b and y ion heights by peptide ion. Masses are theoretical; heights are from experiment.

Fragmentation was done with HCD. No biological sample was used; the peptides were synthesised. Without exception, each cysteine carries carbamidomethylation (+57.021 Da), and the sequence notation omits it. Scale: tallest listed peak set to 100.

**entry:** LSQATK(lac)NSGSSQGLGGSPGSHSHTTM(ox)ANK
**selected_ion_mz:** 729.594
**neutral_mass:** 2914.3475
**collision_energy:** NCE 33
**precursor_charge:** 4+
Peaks
#1 [742.831, 100] = y15(2+)
#2 [642.294, 56] = y12(2+)
#3 [827.884, 49] = y17(2+)
#4 [714.320, 22] = y14(2+)
#5 [818.383, 15] = y7
#6 [201.123, 13] = b2
#7 [935.429, 12] = y19(2+)
#8 [905.415, 11] = y8
#9 [799.373, 11] = y16(2+)
#10 [685.810, 10] = y13(2+)
#11 [261.156, 9] = y2
#12 [147.113, 9] = y1
#13 [329.182, 9] = b3
END

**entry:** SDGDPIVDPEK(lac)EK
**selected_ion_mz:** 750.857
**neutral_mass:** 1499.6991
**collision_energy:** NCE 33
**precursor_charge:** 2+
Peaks
#1 [702.367, 100] = y5
#2 [203.066, 33] = b2
#3 [147.113, 27] = y1
#4 [916.462, 19] = y7
#5 [276.155, 18] = y2
#6 [817.394, 18] = y6
#7 [375.115, 13] = b4
#8 [1126.599, 11] = y9
#9 [472.167, 10] = b5
END

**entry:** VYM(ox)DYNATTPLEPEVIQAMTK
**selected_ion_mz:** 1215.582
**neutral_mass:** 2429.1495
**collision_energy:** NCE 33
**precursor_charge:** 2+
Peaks
#1 [1355.724, 100] = y12
#2 [1016.544, 100] = y9
#3 [578.297, 40] = y5
#4 [1456.772, 30] = y13
#5 [525.201, 29] = b4
#6 [691.381, 23] = y6
#7 [450.238, 22] = y4
#8 [1145.587, 22] = y10
#9 [790.449, 17] = y7
#10 [263.139, 15] = b2
#11 [1557.819, 15] = y14
#12 [248.160, 14] = y2
#13 [379.201, 10] = y3
#14 [802.308, 9] = b6
#15 [147.113, 7] = y1
END

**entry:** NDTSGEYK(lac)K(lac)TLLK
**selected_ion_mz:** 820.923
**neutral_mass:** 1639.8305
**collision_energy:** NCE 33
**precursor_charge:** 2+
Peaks
#1 [230.077, 100] = b2
#2 [147.113, 69] = y1
#3 [1223.688, 66] = y9
#4 [1037.624, 64] = y7
#5 [874.561, 55] = y6
#6 [674.445, 49] = y5
#7 [1310.720, 48] = y10
#8 [474.329, 46] = y4
#9 [260.197, 36] = y2
#10 [373.281, 33] = y3
#11 [1166.667, 20] = y8
#12 [1411.768, 14] = y11
END

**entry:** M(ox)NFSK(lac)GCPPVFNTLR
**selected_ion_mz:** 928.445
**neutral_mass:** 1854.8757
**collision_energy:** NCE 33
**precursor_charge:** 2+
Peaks
#1 [943.536, 100] = y8
#2 [262.086, 28] = b2
#3 [409.154, 27] = b3
#4 [1160.588, 17] = y10
#5 [650.362, 11] = y5
#6 [846.483, 10] = y7
#7 [175.119, 9] = y1
#8 [503.294, 7] = y4
#9 [472.272, 5] = y8(2+)
#10 [288.203, 4] = y2
#11 [496.186, 4] = b4
#12 [389.251, 3] = y3
#13 [749.430, 1] = y6
#14 [696.302, 1] = b5
#15 [753.324, 1] = b6
#16 [423.745, 1] = y7(2+)
END

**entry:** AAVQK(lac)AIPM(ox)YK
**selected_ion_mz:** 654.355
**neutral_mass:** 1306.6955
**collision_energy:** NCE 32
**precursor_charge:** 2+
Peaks
#1 [554.264, 100] = y4
#2 [370.208, 45] = b4
#3 [147.113, 36] = y1
#4 [738.385, 30] = y6
#5 [242.150, 26] = b3
#6 [143.081, 19] = b2
#7 [667.348, 18] = y5
#8 [641.362, 11] = b6
#9 [533.784, 10] = y8(2+)
#10 [570.325, 9] = b5
#11 [310.176, 8] = y2
#12 [457.212, 4] = y3
#13 [469.754, 3] = y7(2+)
#14 [1066.560, 3] = y8
#15 [754.446, 2] = b7
END

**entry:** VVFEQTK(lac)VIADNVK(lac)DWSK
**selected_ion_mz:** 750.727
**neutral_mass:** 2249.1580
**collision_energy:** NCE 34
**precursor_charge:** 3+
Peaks
#1 [735.367, 100] = y5
#2 [1134.543, 82] = y9
#3 [1063.505, 55] = y8
#4 [535.251, 53] = y4
#5 [199.144, 48] = b2
#6 [420.224, 45] = y3
#7 [1247.627, 43] = y10
#8 [904.477, 39] = b7
#9 [948.479, 35] = y7
#10 [234.145, 31] = y2
#11 [147.113, 24] = y1
#12 [834.436, 21] = y6
#13 [704.361, 21] = b6
#14 [1003.546, 19] = b8
#15 [603.314, 18] = b5
#16 [1346.695, 14] = y11
#17 [346.213, 9] = b3
#18 [159.090, 8] = immonium W
#19 [475.255, 8] = b4
#20 [758.406, 6] = b13(2+)
#21 [452.742, 6] = b7(2+)
#22 [888.462, 3] = y14(2+)
#23 [1647.859, 3] = y13
#24 [417.721, 3] = y6(2+)
END

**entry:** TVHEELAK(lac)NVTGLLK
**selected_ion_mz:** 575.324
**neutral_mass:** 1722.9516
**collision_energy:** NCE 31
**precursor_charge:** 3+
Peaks
#1 [531.350, 100] = y5
#2 [744.461, 98] = y7
#3 [709.352, 77] = b6
#4 [780.389, 66] = b7
#5 [596.267, 62] = b5
#6 [147.113, 51] = y1
#7 [630.419, 44] = y6
#8 [260.197, 39] = y2
#9 [430.302, 28] = y4
#10 [338.182, 24] = b3
#11 [944.578, 20] = y8
#12 [980.505, 20] = b8
#13 [467.225, 18] = b4
#14 [201.123, 14] = b2
#15 [187.144, 12] = y3(2+)
#16 [490.756, 12] = b8(2+)
#17 [547.777, 9] = b9(2+)
#18 [472.792, 8] = y8(2+)
#19 [373.281, 6] = y3
#20 [1094.548, 5] = b9
#21 [1015.615, 3] = y9
#22 [266.179, 3] = y5(2+)
#23 [732.888, 2] = b13(2+)
#24 [1386.784, 2] = y12
#25 [372.734, 1] = y7(2+)
#26 [298.637, 1] = b5(2+)
#27 [390.698, 1] = b7(2+)
#28 [629.374, 1] = y11(2+)
#29 [315.713, 1] = y6(2+)
#30 [676.346, 1] = b12(2+)
END